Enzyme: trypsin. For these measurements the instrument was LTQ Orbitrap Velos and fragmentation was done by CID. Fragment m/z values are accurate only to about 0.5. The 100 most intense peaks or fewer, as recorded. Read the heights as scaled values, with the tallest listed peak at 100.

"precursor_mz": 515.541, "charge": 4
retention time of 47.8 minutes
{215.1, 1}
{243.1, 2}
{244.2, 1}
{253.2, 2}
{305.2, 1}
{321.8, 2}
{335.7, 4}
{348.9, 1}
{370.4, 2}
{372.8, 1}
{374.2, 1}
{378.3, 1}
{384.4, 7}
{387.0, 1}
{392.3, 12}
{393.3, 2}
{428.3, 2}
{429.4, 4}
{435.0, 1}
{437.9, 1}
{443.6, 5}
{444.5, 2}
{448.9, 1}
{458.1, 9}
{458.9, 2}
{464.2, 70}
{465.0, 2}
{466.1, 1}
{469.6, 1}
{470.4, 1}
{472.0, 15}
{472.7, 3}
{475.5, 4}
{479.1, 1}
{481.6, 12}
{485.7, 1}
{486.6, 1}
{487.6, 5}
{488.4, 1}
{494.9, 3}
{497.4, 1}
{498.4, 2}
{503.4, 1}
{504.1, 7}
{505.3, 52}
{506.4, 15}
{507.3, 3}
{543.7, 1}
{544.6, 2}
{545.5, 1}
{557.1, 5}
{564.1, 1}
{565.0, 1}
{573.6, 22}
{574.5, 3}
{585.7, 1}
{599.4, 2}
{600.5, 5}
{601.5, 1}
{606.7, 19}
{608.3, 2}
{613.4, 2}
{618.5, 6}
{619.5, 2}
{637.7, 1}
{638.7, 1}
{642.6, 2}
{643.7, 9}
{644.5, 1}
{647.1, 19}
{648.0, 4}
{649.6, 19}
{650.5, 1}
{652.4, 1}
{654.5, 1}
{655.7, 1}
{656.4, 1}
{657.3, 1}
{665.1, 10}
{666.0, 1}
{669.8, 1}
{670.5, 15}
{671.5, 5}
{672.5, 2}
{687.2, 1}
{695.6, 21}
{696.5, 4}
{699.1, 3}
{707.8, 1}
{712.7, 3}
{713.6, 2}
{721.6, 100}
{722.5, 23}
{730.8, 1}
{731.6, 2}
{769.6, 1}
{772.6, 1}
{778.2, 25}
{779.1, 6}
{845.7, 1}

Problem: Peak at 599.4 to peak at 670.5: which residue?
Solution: The residue matching the gap of 71.1 is alanine (A), residue mass 71.0.

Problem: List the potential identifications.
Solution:
1. IEKVEAPFGDKNLILSTGK - firm

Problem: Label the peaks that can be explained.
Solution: 392.3 y4; 505.3 y5; 618.5 y6; 573.6 y11^2; 647.1 y12^2; 695.6 y13^2; 464.2 y13^3; 606.7 y17^3; 649.6 y18^3; 243.1 b2; 599.4 b5; 670.5 b6; 665.1 b12^2; 721.6 b13^2; 481.6 b13^3; 778.2 b14^2; 393.3 y4 iso1; 506.4 y5 iso1; 619.5 y6 iso1; 671.5 b6 iso1

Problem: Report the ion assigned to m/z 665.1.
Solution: m/z 665.1 is due to b12^2, that is, the first 12 residues (IEKVEAPFGDKN), charge 2+.

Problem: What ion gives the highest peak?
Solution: You are looking at b13^2 at m/z 721.6, which corresponds to the first 13 residues (IEKVEAPFGDKNL), charge 2+.

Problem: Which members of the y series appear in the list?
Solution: y4, y5, y6, y11, y12, y13, y17 and y18.